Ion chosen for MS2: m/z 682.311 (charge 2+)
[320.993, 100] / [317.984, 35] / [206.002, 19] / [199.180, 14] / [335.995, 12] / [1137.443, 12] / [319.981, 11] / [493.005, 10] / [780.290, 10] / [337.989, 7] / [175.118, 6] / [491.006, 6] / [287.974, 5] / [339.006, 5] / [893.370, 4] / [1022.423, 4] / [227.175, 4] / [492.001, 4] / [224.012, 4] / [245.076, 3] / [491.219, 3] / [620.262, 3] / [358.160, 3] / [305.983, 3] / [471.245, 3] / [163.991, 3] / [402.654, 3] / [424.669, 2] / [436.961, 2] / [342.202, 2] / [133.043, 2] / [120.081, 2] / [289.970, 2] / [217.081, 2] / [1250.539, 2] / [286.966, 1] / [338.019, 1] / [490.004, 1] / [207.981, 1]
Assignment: IIDELC[+57.0215]ESNDR, 99%
Intensity explained: 23%
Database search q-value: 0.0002
Source protein: Vitellogenin domain-containing protein (Bm14109, A0A4E9FEZ1)
Location: 300-310
Neutral mass: 1362.607 Da
Interpreted peaks: imm. C(cam) 133.043, y1+ 175.118, a2+ 199.180, b2+ 227.175, b3+ 342.202, IDE internal 358.160, b4+ 471.245, y4+ 491.219, y5+ 620.262, y6+ 780.290, y7+ 893.370, y8+ 1022.423, y9+ 1137.443, y10+ 1250.539

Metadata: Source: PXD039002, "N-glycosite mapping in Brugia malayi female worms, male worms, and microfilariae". Material from Brugia malayi was analysed. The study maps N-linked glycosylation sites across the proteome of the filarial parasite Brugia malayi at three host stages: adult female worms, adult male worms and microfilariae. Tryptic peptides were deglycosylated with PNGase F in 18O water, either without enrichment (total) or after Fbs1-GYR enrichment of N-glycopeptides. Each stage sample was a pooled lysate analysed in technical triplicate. Enzyme: trypsin. Instrument: Q Exactive, HCD.